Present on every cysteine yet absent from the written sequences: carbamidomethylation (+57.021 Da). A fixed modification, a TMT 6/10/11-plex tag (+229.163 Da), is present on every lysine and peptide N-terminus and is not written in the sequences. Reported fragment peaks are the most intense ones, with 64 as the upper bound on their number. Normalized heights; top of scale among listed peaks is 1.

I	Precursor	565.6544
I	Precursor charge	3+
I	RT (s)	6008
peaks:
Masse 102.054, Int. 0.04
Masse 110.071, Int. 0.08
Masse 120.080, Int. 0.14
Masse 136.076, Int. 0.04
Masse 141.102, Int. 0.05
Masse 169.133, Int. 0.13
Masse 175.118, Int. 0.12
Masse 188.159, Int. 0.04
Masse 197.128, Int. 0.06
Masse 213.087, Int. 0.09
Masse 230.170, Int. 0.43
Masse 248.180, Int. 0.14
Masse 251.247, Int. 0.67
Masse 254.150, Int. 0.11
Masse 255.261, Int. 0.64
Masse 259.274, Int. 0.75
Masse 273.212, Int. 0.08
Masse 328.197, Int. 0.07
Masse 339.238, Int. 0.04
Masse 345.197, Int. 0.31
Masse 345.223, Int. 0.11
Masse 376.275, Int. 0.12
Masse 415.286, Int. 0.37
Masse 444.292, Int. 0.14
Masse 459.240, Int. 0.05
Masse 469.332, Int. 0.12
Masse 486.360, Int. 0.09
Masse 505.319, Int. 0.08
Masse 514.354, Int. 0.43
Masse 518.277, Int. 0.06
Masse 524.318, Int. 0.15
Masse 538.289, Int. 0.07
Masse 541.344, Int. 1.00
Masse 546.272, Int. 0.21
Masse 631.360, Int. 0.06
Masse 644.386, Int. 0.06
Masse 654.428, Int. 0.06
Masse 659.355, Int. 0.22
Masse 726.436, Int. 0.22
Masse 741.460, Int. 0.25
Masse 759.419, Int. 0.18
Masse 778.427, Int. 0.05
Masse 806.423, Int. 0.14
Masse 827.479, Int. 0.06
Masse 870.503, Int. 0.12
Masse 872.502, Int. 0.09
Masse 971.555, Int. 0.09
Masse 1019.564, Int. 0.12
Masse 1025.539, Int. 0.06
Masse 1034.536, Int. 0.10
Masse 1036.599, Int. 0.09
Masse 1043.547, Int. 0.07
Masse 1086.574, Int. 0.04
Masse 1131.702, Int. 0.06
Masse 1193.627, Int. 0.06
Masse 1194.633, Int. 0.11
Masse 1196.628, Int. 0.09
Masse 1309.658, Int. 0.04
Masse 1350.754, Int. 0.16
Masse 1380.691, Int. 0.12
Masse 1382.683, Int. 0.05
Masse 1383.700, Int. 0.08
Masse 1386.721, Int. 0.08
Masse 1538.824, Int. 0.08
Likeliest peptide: N(+0.98)NSIFIDREK (0.98)
PTMs: deamidation on N1
Molecular formula: C69[13C]8H125N17[15N]2O23
Calculated mass: 1693.9405 Da
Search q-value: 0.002
Stretches of unproven order: I6-D7
Annotation:
  376.275 y1 +K
  505.319 y2 +E
  1036.599 y6
  1350.754 y9 +NSI
  345.197 b1 +N(+0.98)
  459.240 b2 +N
  546.272 b3 +S
  659.355 b4 +I
  806.423 b5 +F
  1034.536 b7 +ID
  644.386 y3-17
  759.419 y4-17
  872.502 y5-17
  1019.564 y6-17
  518.277 a3
  631.360 a4
  778.427 a5
  102.054 immonium E
  120.080 immonium F
  230.170 tag ion

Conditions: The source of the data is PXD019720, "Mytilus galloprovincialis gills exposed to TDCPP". The material is from Mytilus galloprovincialis. The sample: run type: fraction series; material: gills; mixed conditions: control, solvent control (acetone) and TDCPP 10 µg/L at 7 and 28 days; extract: high pH reversed-phase peptide fraction; fraction: fraction 4. For digestion, trypsin was used. Run on LTQ Orbitrap Elite.